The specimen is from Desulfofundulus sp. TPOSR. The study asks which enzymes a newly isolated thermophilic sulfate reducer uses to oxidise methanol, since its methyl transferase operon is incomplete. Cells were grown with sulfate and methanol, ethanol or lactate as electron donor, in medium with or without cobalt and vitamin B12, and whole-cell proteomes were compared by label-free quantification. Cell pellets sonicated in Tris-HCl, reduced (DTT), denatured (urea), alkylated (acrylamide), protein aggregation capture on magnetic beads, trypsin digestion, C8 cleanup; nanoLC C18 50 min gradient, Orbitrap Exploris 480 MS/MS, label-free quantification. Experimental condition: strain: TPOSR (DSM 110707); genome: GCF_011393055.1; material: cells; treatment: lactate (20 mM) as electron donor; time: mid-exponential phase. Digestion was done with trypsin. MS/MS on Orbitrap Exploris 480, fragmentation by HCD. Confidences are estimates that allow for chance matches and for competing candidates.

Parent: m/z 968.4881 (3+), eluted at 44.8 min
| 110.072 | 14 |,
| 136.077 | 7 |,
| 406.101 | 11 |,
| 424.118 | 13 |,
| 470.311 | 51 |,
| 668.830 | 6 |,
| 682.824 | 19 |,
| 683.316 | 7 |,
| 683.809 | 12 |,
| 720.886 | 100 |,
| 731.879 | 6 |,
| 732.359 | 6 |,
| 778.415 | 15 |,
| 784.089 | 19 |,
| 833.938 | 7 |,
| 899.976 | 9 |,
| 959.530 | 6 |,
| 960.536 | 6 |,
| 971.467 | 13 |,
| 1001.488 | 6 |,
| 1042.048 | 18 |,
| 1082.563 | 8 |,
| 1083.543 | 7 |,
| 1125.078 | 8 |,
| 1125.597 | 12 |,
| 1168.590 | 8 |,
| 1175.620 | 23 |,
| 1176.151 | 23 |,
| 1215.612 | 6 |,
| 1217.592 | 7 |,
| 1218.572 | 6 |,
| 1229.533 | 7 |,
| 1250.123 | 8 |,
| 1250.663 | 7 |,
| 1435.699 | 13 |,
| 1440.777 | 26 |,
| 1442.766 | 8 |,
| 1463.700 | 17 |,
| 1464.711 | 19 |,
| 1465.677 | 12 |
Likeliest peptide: YLQYSPENPLHVPPWTGFIGDPVVR and a sodium ion in place of a proton (+21.982 Da), position not fixed by the fragments (confidence 40%)
Observed mass: 2902.442 Da
Fragment assignments:
* 720.886 = y13++
* 470.311 = y4+
* 1440.777 = y13+
* 1464.711 = b12+ M+1
* 682.824 = b11++
* 1463.700 = b12+
* 110.072 = immonium H
* 1435.699 = a12+
* 1125.078 = y20++
* 1250.123 = y22++
* 1168.590 = y21++
* 1217.592 = b21++
* 136.077 = immonium Y
* 960.536 = y9+ M+1
* 732.359 = b12++
* 959.530 = y9+
* 1001.488 = b17++